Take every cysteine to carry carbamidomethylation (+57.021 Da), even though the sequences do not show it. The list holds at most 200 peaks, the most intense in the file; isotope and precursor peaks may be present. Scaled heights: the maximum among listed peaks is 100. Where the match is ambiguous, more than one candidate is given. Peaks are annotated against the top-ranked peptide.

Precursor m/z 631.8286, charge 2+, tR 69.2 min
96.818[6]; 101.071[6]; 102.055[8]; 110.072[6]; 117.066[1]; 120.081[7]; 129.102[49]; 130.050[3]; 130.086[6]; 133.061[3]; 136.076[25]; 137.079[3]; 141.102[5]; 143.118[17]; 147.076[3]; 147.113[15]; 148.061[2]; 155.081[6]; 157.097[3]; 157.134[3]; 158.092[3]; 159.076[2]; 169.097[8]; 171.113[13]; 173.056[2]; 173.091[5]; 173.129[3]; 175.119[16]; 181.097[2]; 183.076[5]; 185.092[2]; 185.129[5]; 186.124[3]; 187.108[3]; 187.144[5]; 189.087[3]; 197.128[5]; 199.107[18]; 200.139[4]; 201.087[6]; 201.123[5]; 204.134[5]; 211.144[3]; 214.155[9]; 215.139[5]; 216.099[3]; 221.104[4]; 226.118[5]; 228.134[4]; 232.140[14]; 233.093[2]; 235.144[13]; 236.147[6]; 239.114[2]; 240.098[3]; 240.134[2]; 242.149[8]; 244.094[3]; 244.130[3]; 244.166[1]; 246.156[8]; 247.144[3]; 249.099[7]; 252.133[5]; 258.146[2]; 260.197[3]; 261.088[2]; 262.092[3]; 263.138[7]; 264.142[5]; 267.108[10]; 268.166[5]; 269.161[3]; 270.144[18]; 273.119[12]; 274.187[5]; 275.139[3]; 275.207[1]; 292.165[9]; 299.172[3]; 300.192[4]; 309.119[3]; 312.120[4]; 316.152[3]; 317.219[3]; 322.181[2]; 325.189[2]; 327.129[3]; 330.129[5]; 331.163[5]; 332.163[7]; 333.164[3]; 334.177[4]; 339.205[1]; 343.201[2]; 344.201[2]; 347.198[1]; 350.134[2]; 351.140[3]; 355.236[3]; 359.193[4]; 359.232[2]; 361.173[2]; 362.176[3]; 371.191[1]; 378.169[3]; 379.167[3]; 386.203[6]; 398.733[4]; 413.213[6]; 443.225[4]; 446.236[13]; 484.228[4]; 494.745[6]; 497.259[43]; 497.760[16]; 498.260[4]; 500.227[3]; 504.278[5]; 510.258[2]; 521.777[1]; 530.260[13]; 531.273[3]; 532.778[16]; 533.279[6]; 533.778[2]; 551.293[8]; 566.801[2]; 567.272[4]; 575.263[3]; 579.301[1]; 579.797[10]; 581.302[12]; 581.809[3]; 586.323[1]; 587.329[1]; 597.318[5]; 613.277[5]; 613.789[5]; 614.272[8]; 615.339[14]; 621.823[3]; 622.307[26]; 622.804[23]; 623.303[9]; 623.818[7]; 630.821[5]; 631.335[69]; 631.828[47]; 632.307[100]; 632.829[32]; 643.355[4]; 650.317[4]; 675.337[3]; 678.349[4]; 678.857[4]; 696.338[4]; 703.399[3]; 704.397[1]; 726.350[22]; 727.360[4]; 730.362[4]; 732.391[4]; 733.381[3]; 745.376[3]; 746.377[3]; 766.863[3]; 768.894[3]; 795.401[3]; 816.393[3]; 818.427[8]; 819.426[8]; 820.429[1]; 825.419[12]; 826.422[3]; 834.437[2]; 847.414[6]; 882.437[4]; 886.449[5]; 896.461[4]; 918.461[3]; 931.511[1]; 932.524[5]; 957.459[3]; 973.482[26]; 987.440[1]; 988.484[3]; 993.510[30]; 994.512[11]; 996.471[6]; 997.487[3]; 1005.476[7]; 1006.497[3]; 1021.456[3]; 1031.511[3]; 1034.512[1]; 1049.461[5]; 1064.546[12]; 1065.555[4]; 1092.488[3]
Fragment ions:
imm(E) 102.055
imm(H) 110.072
y1-NH3 158.092
a2 171.113
y1 175.119
b2-H2O 181.097
b2 199.107
y2 232.140
internal-APA 240.134
a3 242.149
b3-H2O 252.133
internal-PAV 268.166
b3 270.144
internal-APAV 339.205
y7 2+ 413.213
y4 484.228
y9 2+ 497.259
y9 2+ M+1 497.760
y9 2+ M+2 498.260
y10 2+ 532.778
y10 2+ M+1 533.279
y10 2+ M+2 533.778
y11 2+ 581.302
y11 2+ M+1 581.809
prec 2+ 631.828
y6 726.350
y6 M+1 727.360
y7 825.419
y7 M+1 826.422
y8 896.461
y9 993.510
y9 M+1 994.512
b10 1031.511
y10 1064.546
y10 M+1 1065.555
Proposed peptide: TPAPAVLEHDGR
Match confidence: 99%
Next best: -
Modifications: none; Calculated monoisotopic mass: 1261.6415 Da; Error: +0.9 ppm; Explained intensity: 27%; Bonds covered: 9 of 11; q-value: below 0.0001; Precursor neutral mass: 1261.643 Da

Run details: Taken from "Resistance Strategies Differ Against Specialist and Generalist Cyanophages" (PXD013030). The sample: organism: Synechococcus; treatment: cyanophage infection. The digesting enzyme was trypsin. The peptide ions were fragmented by HCD; the mass spectrometer was Q Exactive.